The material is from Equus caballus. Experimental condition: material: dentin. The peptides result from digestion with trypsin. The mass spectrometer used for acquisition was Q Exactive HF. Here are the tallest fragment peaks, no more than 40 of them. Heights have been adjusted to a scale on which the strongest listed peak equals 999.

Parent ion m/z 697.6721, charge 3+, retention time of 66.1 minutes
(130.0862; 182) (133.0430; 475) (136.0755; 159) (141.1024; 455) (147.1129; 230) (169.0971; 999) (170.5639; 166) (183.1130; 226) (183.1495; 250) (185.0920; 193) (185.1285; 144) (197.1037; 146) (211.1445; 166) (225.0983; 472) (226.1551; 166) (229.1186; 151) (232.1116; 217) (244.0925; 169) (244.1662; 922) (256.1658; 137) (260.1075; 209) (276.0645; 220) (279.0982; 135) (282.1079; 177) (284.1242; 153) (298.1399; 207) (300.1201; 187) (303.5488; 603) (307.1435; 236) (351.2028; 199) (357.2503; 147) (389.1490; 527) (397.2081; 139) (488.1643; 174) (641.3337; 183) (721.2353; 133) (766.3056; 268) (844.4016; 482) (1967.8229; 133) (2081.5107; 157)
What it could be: {"IN(deam)C(cam)VYDPLGTINEEDLPK": "90%"}
Elemental formula: C91H143N21O33S; Monoisotopic mass: 2089.9878 Da; Error: +3.2 ppm; Bond coverage: 7 of 17; Protein match: Olfactomedin like 1 (OLFML1, F6QLR9)
Explained peaks:
y2 244.1662
b3 389.1490
y7 844.4016
imm C(cam) 133.0430
b6 766.3056
y1 147.1129
y1-NH3 130.0862
int(NEED) 488.1643
y2-H2O 226.1551
imm Y 136.0755
b2 229.1186
y3 357.2503